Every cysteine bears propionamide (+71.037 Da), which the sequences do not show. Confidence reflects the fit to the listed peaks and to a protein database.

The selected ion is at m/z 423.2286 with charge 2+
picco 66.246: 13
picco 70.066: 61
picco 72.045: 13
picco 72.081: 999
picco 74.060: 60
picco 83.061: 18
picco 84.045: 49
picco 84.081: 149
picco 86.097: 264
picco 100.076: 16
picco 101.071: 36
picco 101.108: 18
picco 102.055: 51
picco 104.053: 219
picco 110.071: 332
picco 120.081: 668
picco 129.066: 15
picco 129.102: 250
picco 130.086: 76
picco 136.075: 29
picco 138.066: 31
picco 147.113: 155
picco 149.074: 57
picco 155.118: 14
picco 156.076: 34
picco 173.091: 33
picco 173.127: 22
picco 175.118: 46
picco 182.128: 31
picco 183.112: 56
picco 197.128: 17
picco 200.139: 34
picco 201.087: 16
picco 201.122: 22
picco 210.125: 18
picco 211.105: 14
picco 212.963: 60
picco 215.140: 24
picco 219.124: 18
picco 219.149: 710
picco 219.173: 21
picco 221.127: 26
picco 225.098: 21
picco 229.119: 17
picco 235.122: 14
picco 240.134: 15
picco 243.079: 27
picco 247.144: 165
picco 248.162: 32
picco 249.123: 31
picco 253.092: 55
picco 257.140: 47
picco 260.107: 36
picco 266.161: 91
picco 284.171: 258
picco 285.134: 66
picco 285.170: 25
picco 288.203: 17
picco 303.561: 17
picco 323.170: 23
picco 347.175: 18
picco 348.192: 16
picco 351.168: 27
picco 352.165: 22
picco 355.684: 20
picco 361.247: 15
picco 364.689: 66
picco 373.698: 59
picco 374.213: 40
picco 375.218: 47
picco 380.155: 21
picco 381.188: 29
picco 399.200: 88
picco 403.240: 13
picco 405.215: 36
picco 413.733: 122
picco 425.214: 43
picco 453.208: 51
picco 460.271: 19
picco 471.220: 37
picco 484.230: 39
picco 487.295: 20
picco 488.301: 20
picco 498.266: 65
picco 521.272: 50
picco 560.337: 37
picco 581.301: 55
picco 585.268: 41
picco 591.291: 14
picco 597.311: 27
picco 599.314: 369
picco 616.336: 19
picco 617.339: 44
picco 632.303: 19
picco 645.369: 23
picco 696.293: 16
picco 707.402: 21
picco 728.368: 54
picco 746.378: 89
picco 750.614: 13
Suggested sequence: VFTVDHK 0.99
PTMs: none
Formula: C39H60N10O11
Calculated monoisotopic mass: 844.4443 Da
Backbone bonds with an ion: 6 of 6
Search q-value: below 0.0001
Protein: Complement C3 (C3, Q2UVX4)
Location: 148-154
Organism: Bos taurus
Measured neutral mass: 844.443 Da
What each peak is: 72.081 is immonium V, 74.060 is immonium T, 84.081 is immonium K-NH3, 101.108 is immonium K, 110.071 is immonium H, 120.081 is immonium F, 129.102 is y1-H2O, 130.086 is y1-NH3, 147.113 is y1, 173.127 is int. TV-CO, 183.112 is int. TV-H2O, 201.122 is int. TV, 219.149 is a2, 221.127 is int. FT-CO, 225.098 is int. DH-CO, 247.144 is b2, 249.123 is int. FT, 253.092 is int. DH, 266.161 is y2-H2O, 284.171 is y2, 348.192 is b3, 364.689 is y6-H2O++, 373.698 is y6++, 381.188 is y3-H2O, 399.200 is y3, 453.208 is int. TVDH, 498.266 is y4, 581.301 is y5-H2O, 599.314 is y5, 728.368 is y6-H2O, 746.378 is y6

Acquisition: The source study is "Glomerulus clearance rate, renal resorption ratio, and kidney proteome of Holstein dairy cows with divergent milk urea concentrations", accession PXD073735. Taxon: Bos taurus. Sample details: strain: German Holstein; material: kidney cortex and medulla; medium: total mixed ration, 15% crude protein. The peptides result from digestion with trypsin. Instrument | Q Exactive HF.